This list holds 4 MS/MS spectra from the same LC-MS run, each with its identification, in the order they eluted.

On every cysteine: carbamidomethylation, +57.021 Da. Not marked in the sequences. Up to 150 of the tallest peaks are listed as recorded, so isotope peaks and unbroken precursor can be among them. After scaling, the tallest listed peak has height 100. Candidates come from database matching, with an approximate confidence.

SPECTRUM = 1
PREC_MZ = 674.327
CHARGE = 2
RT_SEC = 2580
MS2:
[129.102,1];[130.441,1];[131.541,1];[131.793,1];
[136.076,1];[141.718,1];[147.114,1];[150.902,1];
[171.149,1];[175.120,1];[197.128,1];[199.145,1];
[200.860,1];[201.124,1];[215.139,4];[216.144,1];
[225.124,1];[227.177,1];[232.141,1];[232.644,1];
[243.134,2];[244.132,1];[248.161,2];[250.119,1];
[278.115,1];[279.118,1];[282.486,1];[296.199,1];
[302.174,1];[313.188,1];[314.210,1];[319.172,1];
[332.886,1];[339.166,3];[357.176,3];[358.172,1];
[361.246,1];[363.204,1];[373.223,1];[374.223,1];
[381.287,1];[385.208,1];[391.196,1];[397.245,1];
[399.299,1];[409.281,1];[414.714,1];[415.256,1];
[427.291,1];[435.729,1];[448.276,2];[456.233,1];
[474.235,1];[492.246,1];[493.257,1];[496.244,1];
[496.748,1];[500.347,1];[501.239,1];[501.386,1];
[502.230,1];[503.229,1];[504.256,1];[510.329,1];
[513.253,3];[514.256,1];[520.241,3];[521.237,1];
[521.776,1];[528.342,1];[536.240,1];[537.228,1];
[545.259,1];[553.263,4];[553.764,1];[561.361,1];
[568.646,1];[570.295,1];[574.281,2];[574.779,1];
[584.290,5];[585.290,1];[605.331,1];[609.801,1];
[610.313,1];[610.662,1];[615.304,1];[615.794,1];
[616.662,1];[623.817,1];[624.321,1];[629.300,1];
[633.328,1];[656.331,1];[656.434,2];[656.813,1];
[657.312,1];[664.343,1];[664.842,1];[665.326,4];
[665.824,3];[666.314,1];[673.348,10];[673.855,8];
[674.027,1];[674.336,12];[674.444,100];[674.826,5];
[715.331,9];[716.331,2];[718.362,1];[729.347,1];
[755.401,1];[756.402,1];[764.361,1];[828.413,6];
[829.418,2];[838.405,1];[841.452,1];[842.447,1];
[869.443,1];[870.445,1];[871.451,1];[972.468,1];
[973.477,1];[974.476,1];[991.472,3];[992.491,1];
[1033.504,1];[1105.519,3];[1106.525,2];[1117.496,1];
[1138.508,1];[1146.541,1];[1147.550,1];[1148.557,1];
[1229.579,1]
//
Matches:
* EINYLMAGHSGR | near certain
Ions assigned: 136.076 (Y immonium), 175.120 (y1), 215.139 (a2), 216.144 (a2 isotope), 225.124 (b2-18), 232.141 (y2), 243.134 (b2), 250.119 (NY-28 internal), 278.115 (NY internal), 279.118 (NY internal isotope), 319.172 (y3), 339.166 (b3-18), 357.176 (b3), 358.172 (y7(2+)), 391.196 (INY internal), 414.714 (y8(2+)), 456.233 (y4), 492.246 (a4), 496.244 (y9(2+)), 496.748 (y9(2+) isotope), 502.230 (b4-18), 503.229 (b4-18 isotope), 513.253 (y5), 514.256 (y5 isotope), 520.241 (b4), 553.263 (y10(2+)), 553.764 (y10(2+) isotope), 584.290 (y6), 585.290 (y6 isotope), 605.331 (a5), 609.801 (y11(2+)), 615.304 (b5-18), 633.328 (b5), 665.326 (p-18(2+)), 665.824 (p-18(2+) isotope), 715.331 (y7), 716.331 (y7 isotope), 764.361 (b6), 828.413 (y8), 829.418 (y8 isotope), 973.477 (y9-18), 974.476 (y9-18 isotope), 991.472 (y9), 1105.519 (y10), 1106.525 (y10 isotope)

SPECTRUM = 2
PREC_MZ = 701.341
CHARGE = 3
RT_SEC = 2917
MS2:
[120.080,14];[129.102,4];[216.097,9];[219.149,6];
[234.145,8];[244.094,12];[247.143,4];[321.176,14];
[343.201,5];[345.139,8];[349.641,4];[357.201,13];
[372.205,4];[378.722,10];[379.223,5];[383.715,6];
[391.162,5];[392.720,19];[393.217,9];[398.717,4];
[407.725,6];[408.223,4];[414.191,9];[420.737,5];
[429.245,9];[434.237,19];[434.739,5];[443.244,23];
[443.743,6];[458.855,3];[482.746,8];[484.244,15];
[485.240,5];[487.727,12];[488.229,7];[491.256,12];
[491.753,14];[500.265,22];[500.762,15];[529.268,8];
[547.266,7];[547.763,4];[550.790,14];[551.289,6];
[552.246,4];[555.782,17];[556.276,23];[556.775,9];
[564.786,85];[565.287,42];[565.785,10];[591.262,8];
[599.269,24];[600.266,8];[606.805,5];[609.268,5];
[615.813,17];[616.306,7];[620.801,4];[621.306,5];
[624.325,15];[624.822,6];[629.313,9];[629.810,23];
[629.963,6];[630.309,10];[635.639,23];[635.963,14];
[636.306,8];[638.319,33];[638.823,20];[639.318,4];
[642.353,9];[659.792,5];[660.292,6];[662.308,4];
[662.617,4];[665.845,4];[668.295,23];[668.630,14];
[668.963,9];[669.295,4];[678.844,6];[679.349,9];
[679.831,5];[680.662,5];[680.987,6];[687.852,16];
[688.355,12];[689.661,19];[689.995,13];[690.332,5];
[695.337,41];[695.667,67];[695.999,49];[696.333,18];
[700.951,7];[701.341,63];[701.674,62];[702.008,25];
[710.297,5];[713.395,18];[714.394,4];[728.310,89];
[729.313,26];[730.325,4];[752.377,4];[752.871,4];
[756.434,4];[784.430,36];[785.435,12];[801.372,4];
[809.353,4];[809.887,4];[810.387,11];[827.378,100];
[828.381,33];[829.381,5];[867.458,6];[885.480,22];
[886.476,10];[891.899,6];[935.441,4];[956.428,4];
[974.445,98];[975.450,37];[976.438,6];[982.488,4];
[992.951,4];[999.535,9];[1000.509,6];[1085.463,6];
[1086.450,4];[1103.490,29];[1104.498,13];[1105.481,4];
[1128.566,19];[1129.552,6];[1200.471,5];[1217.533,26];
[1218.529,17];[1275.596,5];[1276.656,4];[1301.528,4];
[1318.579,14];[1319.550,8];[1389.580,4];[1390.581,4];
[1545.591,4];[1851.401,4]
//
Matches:
* RKDLEAATNEFVEDYSSK | near certain
Ions assigned: 120.080 (F immonium), 129.102 (y1-18), 216.097 (TN internal), 219.149 (FV-28 internal), 234.145 (y2), 244.094 (NE internal), 247.143 (FV internal), 321.176 (y3), 345.139 (TNE internal), 357.201 (b6(2+)), 383.715 (b7-18(2+)), 391.162 (NEF internal), 392.720 (b7(2+)), 414.191 (y7(2+)), 434.237 (b8-18(2+)), 434.739 (b8-18(2+) isotope), 443.244 (b8(2+)), 443.743 (b8(2+) isotope), 484.244 (y4), 487.727 (y8(2+)), 488.229 (y8(2+) isotope), 491.256 (b9-18(2+)), 491.753 (b9-17(2+)), 500.265 (b9(2+)), 552.246 (y9(2+)), 555.782 (b10-18(2+)), 556.276 (b10-17(2+)), 556.775 (b10-17(2+) isotope), 564.786 (b10(2+)), 565.287 (b10(2+) isotope), 565.785 (b10(2+) 2nd isotope), 599.269 (y5), 609.268 (y10(2+)), 629.313 (b11-18(2+)), 629.810 (b11-17(2+)), 630.309 (b11-17(2+) isotope), 638.319 (b11(2+)), 638.823 (b11(2+) isotope), 642.353 (b5), 659.792 (y11(2+)), 660.292 (y11(2+) isotope), 678.844 (b12-18(2+)), 679.349 (b12-18(2+) isotope), 687.852 (b12(2+)), 688.355 (b12(2+) isotope), 695.337 (p-18(3+)), 695.667 (p-17(3+)), 695.999 (p-17(3+) isotope), 696.333 (p-17(3+) 2nd isotope), 701.341 (p(3+)), 701.674 (p(3+) isotope), 702.008 (p(3+) 2nd isotope), 710.297 (y6-18), 713.395 (b6), 714.394 (b6 isotope), 728.310 (y6), 729.313 (y6 isotope), 752.377 (b13(2+)), 756.434 (a7), 784.430 (b7), 785.435 (b7 isotope), 801.372 (b14-17(2+)), 809.887 (b14(2+)), 827.378 (y7), 828.381 (y7 isotope), 829.381 (y7 2nd isotope), 885.480 (b8), 886.476 (b8 isotope), 956.428 (y8-18), 974.445 (y8), 975.450 (y8 isotope), 982.488 (b9-17), 1103.490 (y9), 1104.498 (y9 isotope), 1128.566 (b10), 1217.533 (y10), 1218.529 (y10 isotope), 1318.579 (y11)

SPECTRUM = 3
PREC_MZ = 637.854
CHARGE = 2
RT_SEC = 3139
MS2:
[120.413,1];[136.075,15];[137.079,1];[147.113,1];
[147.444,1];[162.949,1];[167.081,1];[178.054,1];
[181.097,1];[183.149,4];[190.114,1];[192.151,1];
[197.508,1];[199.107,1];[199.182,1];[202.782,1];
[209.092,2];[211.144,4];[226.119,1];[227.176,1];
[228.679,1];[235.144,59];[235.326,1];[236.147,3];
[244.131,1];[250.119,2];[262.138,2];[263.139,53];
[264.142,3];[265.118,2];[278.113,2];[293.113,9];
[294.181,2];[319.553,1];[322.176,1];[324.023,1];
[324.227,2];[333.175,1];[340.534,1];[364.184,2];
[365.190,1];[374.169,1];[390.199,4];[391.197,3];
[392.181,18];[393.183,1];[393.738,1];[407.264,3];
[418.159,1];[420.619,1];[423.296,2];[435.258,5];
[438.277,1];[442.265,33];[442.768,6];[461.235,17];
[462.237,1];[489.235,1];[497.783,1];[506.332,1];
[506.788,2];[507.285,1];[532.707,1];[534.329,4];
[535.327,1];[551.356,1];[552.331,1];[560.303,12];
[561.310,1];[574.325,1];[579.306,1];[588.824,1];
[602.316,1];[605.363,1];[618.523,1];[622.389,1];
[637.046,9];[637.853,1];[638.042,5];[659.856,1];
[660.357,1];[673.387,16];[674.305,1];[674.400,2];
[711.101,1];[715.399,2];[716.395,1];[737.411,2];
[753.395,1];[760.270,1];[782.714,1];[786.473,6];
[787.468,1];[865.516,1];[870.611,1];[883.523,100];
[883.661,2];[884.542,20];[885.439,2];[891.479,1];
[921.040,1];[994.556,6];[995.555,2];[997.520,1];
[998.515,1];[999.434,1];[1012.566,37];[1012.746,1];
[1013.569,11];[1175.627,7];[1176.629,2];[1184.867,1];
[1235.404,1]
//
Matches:
* VYEPILVAGADK | near certain
Ions assigned: 136.075 (Y immonium), 137.079 (Y immonium isotope), 147.113 (y1), 183.149 (PI-28 internal), 199.182 (IL-28 internal), 211.144 (PI internal), 227.176 (IL internal), 235.144 (a2), 236.147 (a2 isotope), 244.131 (y2-18), 262.138 (y2), 263.139 (b2), 264.142 (b2 isotope), 265.118 (YE-28 internal), 293.113 (YE internal), 324.227 (PIL internal), 333.175 (y3), 364.184 (a3), 365.190 (a3 isotope), 374.169 (b3-18), 390.199 (y4), 392.181 (b3), 393.183 (b3 isotope), 393.738 (y8(2+)), 423.296 (PILV internal), 442.265 (y9(2+)), 442.768 (y9(2+) isotope), 461.235 (y5), 462.237 (y5 isotope), 489.235 (b4), 497.783 (y10-18(2+)), 506.788 (y10(2+)), 507.285 (y10(2+) isotope), 551.356 (PILVAG internal), 560.303 (y6), 561.310 (y6 isotope), 574.325 (a5), 602.316 (b5), 637.853 (p(2+)), 673.387 (y7), 715.399 (b6), 786.473 (y8), 865.516 (y9-18), 883.523 (y9), 994.556 (y10-18), 995.555 (y10-18 isotope), 1012.566 (y10), 1013.569 (y10 isotope), 1175.627 (y11), 1176.629 (y11 isotope)

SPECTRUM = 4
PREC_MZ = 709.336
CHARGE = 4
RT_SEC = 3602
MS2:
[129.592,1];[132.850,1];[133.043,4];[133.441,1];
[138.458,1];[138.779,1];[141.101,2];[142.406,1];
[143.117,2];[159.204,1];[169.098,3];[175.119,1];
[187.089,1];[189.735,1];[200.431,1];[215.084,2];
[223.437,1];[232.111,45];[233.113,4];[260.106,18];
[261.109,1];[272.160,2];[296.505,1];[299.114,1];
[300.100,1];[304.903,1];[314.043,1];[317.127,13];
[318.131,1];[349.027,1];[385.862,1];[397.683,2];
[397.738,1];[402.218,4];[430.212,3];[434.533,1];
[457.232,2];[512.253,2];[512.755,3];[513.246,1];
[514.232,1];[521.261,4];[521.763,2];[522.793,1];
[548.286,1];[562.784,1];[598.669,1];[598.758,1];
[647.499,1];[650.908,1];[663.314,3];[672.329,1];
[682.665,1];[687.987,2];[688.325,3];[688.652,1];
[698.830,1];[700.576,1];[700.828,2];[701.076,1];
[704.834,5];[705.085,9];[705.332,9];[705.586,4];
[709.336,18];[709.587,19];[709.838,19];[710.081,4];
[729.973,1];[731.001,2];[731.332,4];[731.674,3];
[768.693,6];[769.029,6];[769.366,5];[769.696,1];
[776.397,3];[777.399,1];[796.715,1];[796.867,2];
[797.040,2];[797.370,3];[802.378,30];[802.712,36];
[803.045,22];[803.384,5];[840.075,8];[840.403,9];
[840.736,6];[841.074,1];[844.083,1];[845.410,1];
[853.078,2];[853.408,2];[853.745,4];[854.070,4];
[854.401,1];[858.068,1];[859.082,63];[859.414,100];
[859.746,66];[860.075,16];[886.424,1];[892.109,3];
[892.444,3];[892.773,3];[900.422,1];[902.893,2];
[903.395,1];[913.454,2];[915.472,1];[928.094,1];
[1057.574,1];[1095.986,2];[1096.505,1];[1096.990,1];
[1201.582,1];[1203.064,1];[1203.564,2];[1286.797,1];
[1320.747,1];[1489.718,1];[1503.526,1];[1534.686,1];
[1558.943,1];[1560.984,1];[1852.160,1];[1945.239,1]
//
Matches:
* CVGITIETRPDYCLDQHLDEMLR | near certain
Ions assigned: 133.043 (a1), 175.119 (y1), 232.111 (a2), 233.113 (a2 isotope), 260.106 (b2), 261.109 (b2 isotope), 272.160 (GIT internal), 299.114 (b3-18), 317.127 (b3), 318.131 (b3 isotope), 402.218 (y3-17), 430.212 (b4), 457.232 (y7(2+)), 512.253 (y8-18(2+)), 512.755 (y8-18(2+) isotope), 513.246 (b5-18), 521.261 (y8(2+)), 521.763 (y8(2+) isotope), 548.286 (y4), 663.314 (y5), 687.987 (y16(3+)), 688.325 (y16(3+) isotope), 704.834 (p-18(4+)), 705.085 (p-17(4+)), 705.332 (p-17(4+) isotope), 705.586 (p-17(4+) 2nd isotope), 709.336 (p(4+)), 709.587 (p(4+) isotope), 709.838 (p(4+) 2nd isotope), 731.001 (y17(3+)), 731.332 (y17(3+) isotope), 768.693 (y18(3+)), 769.029 (y18(3+) isotope), 769.366 (y18(3+) 2nd isotope), 769.696 (y18(3+) 3rd isotope), 776.397 (y6), 777.399 (y6 isotope), 796.867 (y12(2+)), 797.370 (y12(2+) isotope), 802.378 (y19(3+)), 802.712 (y19(3+) isotope), 803.045 (y19(3+) 2nd isotope), 803.384 (y19(3+) 3rd isotope), 840.075 (y20(3+)), 840.403 (y20(3+) isotope), 840.736 (y20(3+) 2nd isotope), 841.074 (y20(3+) 3rd isotope), 859.082 (y21(3+)), 859.414 (y21(3+) isotope), 859.746 (y21(3+) 2nd isotope), 860.075 (y21(3+) 3rd isotope), 892.109 (y22(3+)), 892.444 (y22(3+) isotope), 892.773 (y22(3+) 2nd isotope), 913.454 (y7), 1203.064 (y19(2+)), 1203.564 (y19(2+) isotope)

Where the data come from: Sample organism: Schizosaccharomyces pombe. Sample details: strain: h- cwf28-TAP::KanMX4; genotype: Cwf28 C-terminally TAP-tagged; material: tandem affinity purification eluate from cells; treatment: bait: Cwf28-TAP; medium: YE + 5S, 32 °C; extract: tandem affinity purification, tryptic digest. Proteins were digested with trypsin. Fragment spectra were generated by HCD and measured on LTQ Orbitrap Elite.